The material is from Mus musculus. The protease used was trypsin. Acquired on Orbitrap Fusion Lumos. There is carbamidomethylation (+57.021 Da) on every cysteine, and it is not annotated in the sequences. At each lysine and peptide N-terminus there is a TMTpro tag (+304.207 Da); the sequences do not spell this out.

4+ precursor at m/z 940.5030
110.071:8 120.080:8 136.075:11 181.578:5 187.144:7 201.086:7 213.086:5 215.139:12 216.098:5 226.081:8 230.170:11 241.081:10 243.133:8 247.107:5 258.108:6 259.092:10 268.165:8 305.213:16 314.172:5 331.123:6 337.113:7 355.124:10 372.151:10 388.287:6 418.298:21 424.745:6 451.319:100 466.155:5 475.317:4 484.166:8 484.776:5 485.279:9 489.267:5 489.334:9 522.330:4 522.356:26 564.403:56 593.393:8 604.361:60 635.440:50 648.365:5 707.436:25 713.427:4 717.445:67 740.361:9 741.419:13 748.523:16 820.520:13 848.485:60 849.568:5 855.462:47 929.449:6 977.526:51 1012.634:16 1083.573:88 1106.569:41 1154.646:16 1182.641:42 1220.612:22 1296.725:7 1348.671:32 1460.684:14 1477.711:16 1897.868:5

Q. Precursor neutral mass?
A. The expression (m/z − 1.00728) × 4 evaluates to 3757.983 Da.

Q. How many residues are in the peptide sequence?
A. Its length is 29 residues.

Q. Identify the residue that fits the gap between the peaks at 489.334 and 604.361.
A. They sit 115.027 apart, and that matches aspartate (D) (residue mass 115.027).

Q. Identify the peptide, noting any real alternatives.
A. LADLMEENQEELATIEALDSGAVYTLALK
Match confidence: near certain

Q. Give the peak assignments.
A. 451.319 (y_1), 564.403 (y_2), 635.440 (y_3), 748.523 (y_4), 849.568 (y_5), 1012.634 (y_6), 418.298 (b_1), 489.334 (b_2), 604.361 (b_3), 717.445 (b_4), 848.485 (b_5), 977.526 (b_6), 1106.569 (b_7), 1220.612 (b_8), 1348.671 (b_9), 1477.711 (b_10), 1460.684 (b_10-NH3), 187.144 (int. TI-CO), 201.086 (int. EA), 215.139 (int. TI), 216.098 (int. SGA), 241.081 (int. EE-H2O), 243.133 (int. EL), 258.108 (int. QE), 259.092 (int. EE), 314.172 (int. ELA), 331.123 (int. DSGA), 372.151 (int. ENQ), 136.075 (Imm-Y), 305.213 (tag ion)
Probably mixed in: LGEHNIDVLEGNEQFINAAK, 3+, precursor 940.51. Ions: 475.317 (b_2), 522.356 (y_2), 593.393 (y_3), 707.436 (y_4), 741.419 (b_4), 820.520 (y_5), 855.462 (b_5), 1083.573 (b_7), 1182.641 (b_8)